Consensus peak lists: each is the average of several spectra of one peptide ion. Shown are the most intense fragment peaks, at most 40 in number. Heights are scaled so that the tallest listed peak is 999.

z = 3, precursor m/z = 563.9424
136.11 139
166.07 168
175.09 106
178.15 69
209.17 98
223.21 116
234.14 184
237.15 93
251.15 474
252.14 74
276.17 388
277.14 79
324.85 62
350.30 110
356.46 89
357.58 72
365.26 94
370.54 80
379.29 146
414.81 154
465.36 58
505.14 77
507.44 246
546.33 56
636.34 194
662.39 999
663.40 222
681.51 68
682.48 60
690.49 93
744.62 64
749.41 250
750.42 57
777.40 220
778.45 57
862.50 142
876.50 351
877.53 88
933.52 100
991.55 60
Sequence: NPVHN(deam)GHALLMNDTR
Confidence: high, 90%
Competing matches: N(deam)PVHNGHALLMNDTR, very low, 5%
The site of the modification is ambiguous.
Formula: C70H112N24O23S
Matched intensity: 29%
Bonds covered: 8 of 14
Residues whose order the peaks leave open: N1-V3, H4-H7, N12-D13
Labelled peaks for the first candidate:
- 175.09: y1
- 276.17: y2
- 379.29: b7++
- 414.81: b8++
- 505.14: y4
- 546.33: b5-NH3
- 636.34: y5
- 681.51: y12-H2O++
- 690.49: y12++
- 749.41: y6
- 750.42: y6 13C
- 862.50: y7
- 933.52: y8

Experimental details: Organism of origin: Zea mays. How were the ions fragmented? By HCD. The fragment scans are low resolution (about ±0.5 m/z).